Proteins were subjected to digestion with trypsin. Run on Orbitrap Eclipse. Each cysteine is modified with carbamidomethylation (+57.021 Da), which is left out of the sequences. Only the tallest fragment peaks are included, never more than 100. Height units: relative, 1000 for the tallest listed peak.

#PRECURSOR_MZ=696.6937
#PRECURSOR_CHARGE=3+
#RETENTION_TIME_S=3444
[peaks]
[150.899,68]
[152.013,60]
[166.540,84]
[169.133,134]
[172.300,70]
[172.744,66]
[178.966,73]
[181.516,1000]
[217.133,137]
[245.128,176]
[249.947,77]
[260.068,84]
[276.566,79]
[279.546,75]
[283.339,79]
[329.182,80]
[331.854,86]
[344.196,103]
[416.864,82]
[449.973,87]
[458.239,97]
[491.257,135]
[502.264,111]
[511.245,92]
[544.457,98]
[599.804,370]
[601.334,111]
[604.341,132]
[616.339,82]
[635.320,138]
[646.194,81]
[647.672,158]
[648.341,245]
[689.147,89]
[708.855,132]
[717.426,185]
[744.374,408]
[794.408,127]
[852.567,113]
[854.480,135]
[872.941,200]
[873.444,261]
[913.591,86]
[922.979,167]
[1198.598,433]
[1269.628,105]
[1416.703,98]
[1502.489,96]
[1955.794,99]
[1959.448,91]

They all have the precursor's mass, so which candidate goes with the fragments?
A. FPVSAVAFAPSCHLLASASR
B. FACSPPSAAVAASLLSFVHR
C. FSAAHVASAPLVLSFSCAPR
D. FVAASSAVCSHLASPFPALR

Answer: A

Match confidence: almost certain
Explained peaks:
y5 491.257
y6 604.341
y7 717.426
y8 854.480
y11 1198.598
y11²⁺ 599.804
y12 1269.628
y12²⁺ 635.320
y13 1416.703
y13²⁺ 708.855
y14²⁺ 744.374
y17²⁺ 872.941
y19³⁺ 647.672
b2 245.128
b3 344.196
b5 502.264
b6 601.334
a2 217.133
int SAVA 329.182
y17²⁺ iso1 873.444